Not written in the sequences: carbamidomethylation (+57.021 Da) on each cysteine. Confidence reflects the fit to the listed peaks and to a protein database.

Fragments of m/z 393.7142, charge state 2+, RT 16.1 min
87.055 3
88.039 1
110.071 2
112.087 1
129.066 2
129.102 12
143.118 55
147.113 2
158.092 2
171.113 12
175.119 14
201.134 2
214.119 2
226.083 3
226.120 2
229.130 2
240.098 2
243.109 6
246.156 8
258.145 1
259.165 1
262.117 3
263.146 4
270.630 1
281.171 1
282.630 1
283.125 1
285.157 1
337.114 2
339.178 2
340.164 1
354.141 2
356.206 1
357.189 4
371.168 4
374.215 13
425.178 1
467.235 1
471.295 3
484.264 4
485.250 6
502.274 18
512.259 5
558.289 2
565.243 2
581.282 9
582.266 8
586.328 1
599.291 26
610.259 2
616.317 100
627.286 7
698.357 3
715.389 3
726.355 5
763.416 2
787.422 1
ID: AVNQQAR
Estimated probability: 99%
Modified residues: none | Elemental formula: C31H55N13O11 | Calculated monoisotopic mass: 785.4144 Da | Explained intensity: 74% | Bond coverage: 6 of 6 | Observed mass: 785.414 Da
Assigned peaks: N immonium 87.055; R-17 immonium 112.087; a2 143.118; y1-17 158.092; b2 171.113; y1 175.119; VN internal 214.119; y2-17 229.130; NQ internal 243.109; y2 246.156; b3 285.157; y3-18 356.206; y3-17 357.189; NQQ internal 371.168; y3 374.215; y4-18 484.264; y4-17 485.250; y4 502.274; y5-17 599.291; y5 616.317; y6-17 698.357; y6 715.389

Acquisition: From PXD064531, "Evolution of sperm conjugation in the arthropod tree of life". Sample conditions: organism: Cuerna striata; material: spermatostyles (pooled from several males); extract: SDS-PAGE gel slice, in-gel tryptic digest; fraction: gel slice 2. For digestion, trypsin was used. Spectrometer: Orbitrap Fusion Lumos.